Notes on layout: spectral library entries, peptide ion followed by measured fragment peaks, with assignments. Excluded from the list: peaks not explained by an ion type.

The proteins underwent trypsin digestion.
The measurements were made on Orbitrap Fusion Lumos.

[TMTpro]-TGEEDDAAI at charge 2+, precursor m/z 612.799
203.139:0.17 y2;
305.214:0.07 whole tag;
342.092:0.12 int. EDD-H2O;
360.103:0.11 int. EDD;
406.262:0.43 b1;
463.283:0.27 b2;
592.325:1.00 b3;
703.359:0.09 b4-H2O;
721.368:0.39 b4;
836.393:0.27 b5;
933.409:0.06 b6-H2O;
951.421:0.91 b6;
1022.458:0.22 b7
Posterior probability: 0.99

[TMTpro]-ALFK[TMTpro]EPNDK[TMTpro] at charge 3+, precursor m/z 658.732
305.214:0.23 whole tag;
376.252:0.40 b1;
451.320:0.46 y1;
489.336:0.29 b2;
534.857:0.13 b4²⁺;
566.349:0.10 y2;
599.378:0.52 b5²⁺;
636.404:0.19 b3;
743.430:0.10 y7²⁺;
762.438:0.21 b8²⁺;
777.442:1.00 y4;
799.975:0.20 y8²⁺;
888.466:0.12 y5-H2O;
906.478:0.19 y5;
1197.752:0.11 b5
Posterior probability: 0.99

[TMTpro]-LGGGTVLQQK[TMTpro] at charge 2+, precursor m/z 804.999
305.213:0.52 whole tag;
390.304:0.35 a1;
418.298:0.90 b1;
451.320:0.83 y1;
475.320:0.16 b2;
532.341:0.17 b3;
562.350:0.13 y2-NH3;
579.379:0.58 y2;
589.362:0.18 b4;
662.414:0.12 a5;
690.411:0.77 b5;
707.436:0.71 y3;
761.483:0.17 a6;
771.468:0.16 b6-H2O;
789.479:1.00 b6;
795.993:0.18 prec-H2O²⁺;
796.487:0.38 prec-NH3²⁺;
820.520:0.63 y4;
902.561:0.92 b7;
919.588:0.28 y5;
1020.637:0.13 y6;
1030.624:0.61 b8;
1134.677:0.17 y8;
1158.681:0.33 b9;
1191.700:0.75 y9
Posterior probability: 0.99

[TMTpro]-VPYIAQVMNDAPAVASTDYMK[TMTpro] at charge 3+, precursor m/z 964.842
169.097:0.27 int. AP;
200.102:0.23 int. AQ;
230.077:0.12 int. ND;
268.165:0.21 int. PAV;
339.201:0.15 int. APAV;
361.117:0.14 int. MND;
376.286:0.12 a1;
404.282:1.00 b1;
451.319:0.47 y1;
460.185:0.11 int. VMND;
582.358:0.45 y2;
664.396:0.78 b3;
693.861:0.10 y10²⁺;
745.420:0.37 y3;
777.481:0.66 b4;
848.517:0.40 b5;
860.450:0.27 y4;
961.496:0.22 y5;
976.573:0.51 b6;
1048.524:0.42 y6;
1075.638:0.28 b7;
1119.561:0.37 y7;
1386.720:0.43 y10;
1435.745:0.09 b10;
1506.780:0.18 b11
Posterior probability: 0.99